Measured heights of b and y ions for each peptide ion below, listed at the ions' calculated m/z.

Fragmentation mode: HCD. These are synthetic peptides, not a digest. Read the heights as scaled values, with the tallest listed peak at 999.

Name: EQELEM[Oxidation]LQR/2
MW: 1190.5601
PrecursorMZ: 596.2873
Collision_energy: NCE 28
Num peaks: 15
175.119 290 y1
258.108 220 b2
303.178 330 y2
346.673 20 y5++
387.151 110 b3
403.215 90 y6++
416.262 310 y3
467.737 40 y7++
500.235 20 b4
531.766 20 y8++
563.297 549 y4
692.340 999 y5
805.424 559 y6
889.397 10 b7
934.466 689 y7

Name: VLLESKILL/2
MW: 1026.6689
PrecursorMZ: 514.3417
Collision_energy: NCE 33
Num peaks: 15
132.102 210 y1
213.160 999 b2
245.186 140 y2
326.244 70 b3
358.270 30 y3
408.265 40 y7++
455.286 60 b4
486.365 90 y4
573.397 380 y5
670.413 50 b6
702.440 460 y6
783.497 170 b7
815.524 739 y7
896.582 40 b8
928.608 100 y8

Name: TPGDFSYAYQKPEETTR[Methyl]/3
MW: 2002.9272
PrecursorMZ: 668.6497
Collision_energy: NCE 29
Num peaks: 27
189.135 22 y1
199.108 111 b2
256.129 22 b3
371.156 78 b4
373.688 189 y6++
391.230 22 y3
437.735 100 y7++
501.764 22 y8++
518.225 22 b5
520.273 44 y4
583.296 89 y9++
605.257 22 b6
618.815 111 y10++
649.315 44 y5
700.346 144 y11++
743.862 266 y12++
746.368 999 y6
768.320 33 b7
817.396 233 y13++
839.357 100 b8
874.463 144 y7
874.910 122 y14++
903.421 588 y15++
951.947 122 y16++
1130.479 55 b10
1165.585 55 y9
1236.622 22 y10

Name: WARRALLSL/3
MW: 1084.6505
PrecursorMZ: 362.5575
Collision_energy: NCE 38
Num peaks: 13
132.102 890 y1
219.134 219 y2
258.124 47 b2
285.667 999 b4++
321.185 656 b5++
377.727 609 b6++
414.225 47 b3
434.269 125 b7++
477.785 47 b8++
570.326 16 b4
641.363 78 b5
754.447 156 b6
867.531 31 b7

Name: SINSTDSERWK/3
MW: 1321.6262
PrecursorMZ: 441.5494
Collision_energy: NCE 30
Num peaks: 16
147.113 280 y1
201.123 300 b2
315.166 20 b3
333.192 40 y2
353.188 160 y5++
410.701 80 y6++
461.225 290 y7++
489.293 120 y3
495.728 80 b9++
504.741 529 y8++
561.762 999 y9++
618.336 100 y4
705.368 340 y5
820.395 410 y6
921.442 350 y7
1008.474 80 y8

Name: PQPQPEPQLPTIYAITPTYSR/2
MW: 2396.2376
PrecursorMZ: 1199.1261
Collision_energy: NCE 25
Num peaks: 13
226.119 156 b2
451.230 125 b4
623.315 94 y5
677.325 94 b6
724.362 94 y6
860.967 31 y15++
974.015 156 y17++
1015.521 62 b9
1071.547 31 y9
1086.570 999 y19++
1382.731 125 y12
1720.927 125 y15
1947.022 125 y17

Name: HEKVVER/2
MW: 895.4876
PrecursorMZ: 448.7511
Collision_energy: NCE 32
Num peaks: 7
175.119 400 y1
267.109 579 b2
304.162 60 y2
403.230 130 y3
502.298 350 y4
630.393 999 y5
759.436 809 y6

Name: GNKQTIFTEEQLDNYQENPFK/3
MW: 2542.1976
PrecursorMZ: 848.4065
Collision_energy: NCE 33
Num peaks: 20
147.113 290 y1
294.181 230 y2
300.167 120 b3
391.234 999 y3
428.225 190 b4
505.277 460 y4
529.273 200 b5
634.320 280 y5
642.357 240 b6
698.331 70 y11++
762.378 320 y6
789.425 120 b7
890.473 70 b8
925.441 270 y7
1019.516 60 b9
1039.484 300 y8
1148.558 80 b10
1154.511 589 y9
1267.595 260 y10
1276.617 60 b11

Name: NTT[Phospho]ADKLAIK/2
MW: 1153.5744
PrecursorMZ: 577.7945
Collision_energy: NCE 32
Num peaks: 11
147.113 999 y1
216.098 330 b2
260.197 340 y2
331.234 190 y3
397.112 100 b3
444.318 190 y4
572.413 290 y5
687.440 360 y6
758.477 789 y7
895.392 180 b8
939.491 70 y8

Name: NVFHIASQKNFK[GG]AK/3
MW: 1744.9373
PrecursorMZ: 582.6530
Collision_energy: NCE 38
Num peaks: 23
147.113 410 y1
214.119 699 b2
218.150 330 y2
361.187 180 b3
425.251 110 y6++
460.288 669 y3
498.246 490 b4
532.796 160 y8++
568.315 320 y9++
607.356 909 y4
611.330 320 b5
624.857 260 y10++
643.836 50 b11++
682.367 220 b6
693.386 270 y11++
721.399 999 y5
766.920 190 y12++
769.399 80 b7
849.494 400 y6
977.553 80 y7
1064.585 270 y8
1135.622 669 y9
1248.706 300 y10

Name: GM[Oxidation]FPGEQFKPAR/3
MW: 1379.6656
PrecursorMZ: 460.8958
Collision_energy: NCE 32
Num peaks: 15
175.119 80 y1
205.064 300 b2
343.209 300 y3
352.133 40 b3
373.719 20 y6++
438.240 40 y7++
466.751 180 y8++
471.304 130 y4
515.277 999 y9++
588.812 270 y10++
618.372 180 y5
746.431 110 y6
875.473 40 y7
932.495 200 y8
1029.548 30 y9

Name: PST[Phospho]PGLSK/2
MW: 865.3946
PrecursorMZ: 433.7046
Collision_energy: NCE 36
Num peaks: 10
147.113 240 y1
185.092 140 b2
234.145 500 y2
251.155 260 y5++
347.229 160 y3
366.106 180 b3
404.250 220 y4
501.303 999 y5
520.180 90 b5
769.349 40 y7

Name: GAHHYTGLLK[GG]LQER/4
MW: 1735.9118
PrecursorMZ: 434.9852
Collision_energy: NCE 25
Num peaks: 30
129.066 60 b2
175.119 170 y1
202.095 40 b4++
266.125 70 b3
273.156 50 y4++
283.627 70 b5++
304.162 360 y2
334.151 240 b6++
362.662 110 b7++
394.225 90 y5++
398.212 170 b10+++
403.184 200 b4
419.204 430 b8++
432.220 999 y3
435.907 100 b11+++
450.767 130 y6++
475.746 360 b9++
507.309 110 y7++
535.819 80 y8++
536.958 40 y12+++
545.304 919 y4
560.637 40 y13+++
566.247 60 b5
586.343 70 y9++
596.815 80 b10++
724.316 150 b7
787.442 110 y5
837.400 400 b8
900.526 40 y6
950.484 110 b9